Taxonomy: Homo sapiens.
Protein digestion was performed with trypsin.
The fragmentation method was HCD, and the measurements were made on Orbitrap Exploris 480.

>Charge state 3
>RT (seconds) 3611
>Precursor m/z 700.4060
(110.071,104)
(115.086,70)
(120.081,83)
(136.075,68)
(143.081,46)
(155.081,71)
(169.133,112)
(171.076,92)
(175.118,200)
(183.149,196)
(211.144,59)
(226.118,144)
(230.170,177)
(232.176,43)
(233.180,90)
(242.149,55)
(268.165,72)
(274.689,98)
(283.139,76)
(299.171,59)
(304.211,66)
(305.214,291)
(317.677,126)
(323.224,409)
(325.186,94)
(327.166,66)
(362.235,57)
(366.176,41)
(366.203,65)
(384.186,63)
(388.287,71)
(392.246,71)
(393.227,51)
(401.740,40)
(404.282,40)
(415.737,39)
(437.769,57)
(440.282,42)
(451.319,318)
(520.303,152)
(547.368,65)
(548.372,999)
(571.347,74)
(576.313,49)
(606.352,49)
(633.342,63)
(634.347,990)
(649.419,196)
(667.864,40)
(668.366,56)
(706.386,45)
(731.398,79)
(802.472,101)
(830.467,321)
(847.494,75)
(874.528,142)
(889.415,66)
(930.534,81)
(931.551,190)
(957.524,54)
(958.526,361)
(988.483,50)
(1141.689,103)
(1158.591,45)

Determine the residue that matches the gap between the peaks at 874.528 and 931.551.
The observed gap, 57.023, agrees with the residue mass of glycine (G), 57.021.

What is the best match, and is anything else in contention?
(+304.21)-SQNPVQPIGPQTPK(+304.21) [near certain]

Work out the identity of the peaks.
int(GP) (155.081) | int(PI-CO) (183.149) | int(PI) (211.144) | int(QP) (226.118) | int(PIG) (268.165) | y2²⁺ (274.689) | int(GPQ) (283.139) | intact tag (305.214) | int(PVQ) (325.186) | int(PQT) (327.166) | int(GPQT) (384.186) | b1 (392.246) | y5²⁺ (437.769) | y1 (451.319) | b2 (520.303) | y2 (548.372) | y8²⁺ (571.347) | a3 (606.352) | b3 (634.347) | y3 (649.419) | b4 (731.398) | a5 (802.472) | b5 (830.467) | y5 (874.528) | a6 (930.534) | y6 (931.551) | b6 (958.526) | y8 (1141.689)

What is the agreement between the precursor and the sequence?
The theoretical m/z is 700.4083, which gives an error of -3.3 ppm.